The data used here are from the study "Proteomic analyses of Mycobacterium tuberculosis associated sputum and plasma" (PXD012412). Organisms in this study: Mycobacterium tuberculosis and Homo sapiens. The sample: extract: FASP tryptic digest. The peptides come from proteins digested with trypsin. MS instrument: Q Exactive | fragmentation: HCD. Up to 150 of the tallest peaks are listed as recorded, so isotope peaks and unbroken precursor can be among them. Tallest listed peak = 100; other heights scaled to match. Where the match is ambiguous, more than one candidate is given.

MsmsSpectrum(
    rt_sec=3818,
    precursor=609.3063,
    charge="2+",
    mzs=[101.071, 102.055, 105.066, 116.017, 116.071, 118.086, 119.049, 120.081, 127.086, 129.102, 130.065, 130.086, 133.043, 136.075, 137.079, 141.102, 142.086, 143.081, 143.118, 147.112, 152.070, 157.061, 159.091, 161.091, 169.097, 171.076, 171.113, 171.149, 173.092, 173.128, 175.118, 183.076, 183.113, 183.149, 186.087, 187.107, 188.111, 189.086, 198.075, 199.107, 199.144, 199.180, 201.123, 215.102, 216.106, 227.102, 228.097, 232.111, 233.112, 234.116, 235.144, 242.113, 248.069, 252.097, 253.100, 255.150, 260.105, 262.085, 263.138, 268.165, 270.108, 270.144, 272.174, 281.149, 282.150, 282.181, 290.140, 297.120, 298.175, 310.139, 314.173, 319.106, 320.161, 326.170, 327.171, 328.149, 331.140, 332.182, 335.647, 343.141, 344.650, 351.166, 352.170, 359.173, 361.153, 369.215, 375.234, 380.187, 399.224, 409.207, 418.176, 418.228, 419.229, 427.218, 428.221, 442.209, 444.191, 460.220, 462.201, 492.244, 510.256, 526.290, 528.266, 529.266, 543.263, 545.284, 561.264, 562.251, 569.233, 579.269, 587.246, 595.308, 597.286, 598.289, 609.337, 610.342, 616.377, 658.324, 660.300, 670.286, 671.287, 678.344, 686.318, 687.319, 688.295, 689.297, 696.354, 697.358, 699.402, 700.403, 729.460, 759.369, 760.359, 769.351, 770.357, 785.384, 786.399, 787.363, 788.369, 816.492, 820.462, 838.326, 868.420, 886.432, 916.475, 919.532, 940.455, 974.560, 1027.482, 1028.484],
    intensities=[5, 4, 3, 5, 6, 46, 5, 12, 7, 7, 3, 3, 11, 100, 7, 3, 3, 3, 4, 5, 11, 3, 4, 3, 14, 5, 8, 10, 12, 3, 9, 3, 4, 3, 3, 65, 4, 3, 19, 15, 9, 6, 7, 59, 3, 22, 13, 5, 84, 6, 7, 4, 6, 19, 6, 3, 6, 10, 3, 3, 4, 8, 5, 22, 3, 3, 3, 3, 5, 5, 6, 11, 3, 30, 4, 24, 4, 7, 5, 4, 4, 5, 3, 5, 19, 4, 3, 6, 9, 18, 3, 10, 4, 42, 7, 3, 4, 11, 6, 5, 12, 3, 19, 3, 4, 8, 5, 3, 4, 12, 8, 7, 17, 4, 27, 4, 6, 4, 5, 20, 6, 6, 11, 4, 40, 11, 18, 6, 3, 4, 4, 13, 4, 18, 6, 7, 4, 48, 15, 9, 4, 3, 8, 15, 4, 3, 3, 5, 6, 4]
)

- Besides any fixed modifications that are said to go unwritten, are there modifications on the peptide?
  Yes, it has carbamidomethylation on C6.

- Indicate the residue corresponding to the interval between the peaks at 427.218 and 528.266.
  The step is 101.048; threonine (T) has residue mass 101.048 and matches it.

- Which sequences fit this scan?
  TPEVTC(cam)VVVDV
Conf.: firm, 99%

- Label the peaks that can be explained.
  102.06 is imm(E); 118.09 is y_1; 133.04 is imm(C(cam)); 171.11 is a_2; 199.11 is b_2; 215.10 is y_2-H2O; 216.11 is y_2-H2O isotope; 233.11 is y_2; 234.12 is y_2 isotope; 310.14 is b_3-H2O; 314.17 is y_3-H2O; 326.17 is int. PEV; 327.17 is int. PEV isotope; 328.15 is b_3; 332.18 is y_3; 343.14 is int. VTC(cam)-H2O; 359.17 is int. C(cam)VV; 361.15 is int. VTC(cam); 399.22 is a_4; 409.21 is b_4-H2O; 427.22 is b_4; 428.22 is b_4 isotope; 460.22 is int. VTC(cam)V; 510.26 is b_5-H2O; 528.27 is b_5; 529.27 is b_5 isotope; 587.25 is int. PEVTC(cam); 660.30 is a_6; 670.29 is b_6-H2O; 671.29 is b_6-H2O isotope; 686.32 is int. PEVTC(cam)V; 687.32 is int. PEVTC(cam)V isotope; 688.30 is b_6; 689.30 is b_6 isotope; 759.37 is a_7; 769.35 is b_7-H2O; 770.36 is b_7-H2O isotope; 787.36 is b_7; 788.37 is b_7 isotope; 868.42 is b_8-H2O; 886.43 is b_8

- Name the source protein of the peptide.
  Immunoglobulin gamma-1 heavy chain (P0DOX5, Homo sapiens), residues 258 to 268; the same sequence is also encoded elsewhere (other genes: 4).

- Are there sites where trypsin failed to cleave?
  No missed cleavages.

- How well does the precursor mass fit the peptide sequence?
  The mass error is -2.4 ppm, as the calculated m/z is 609.3077.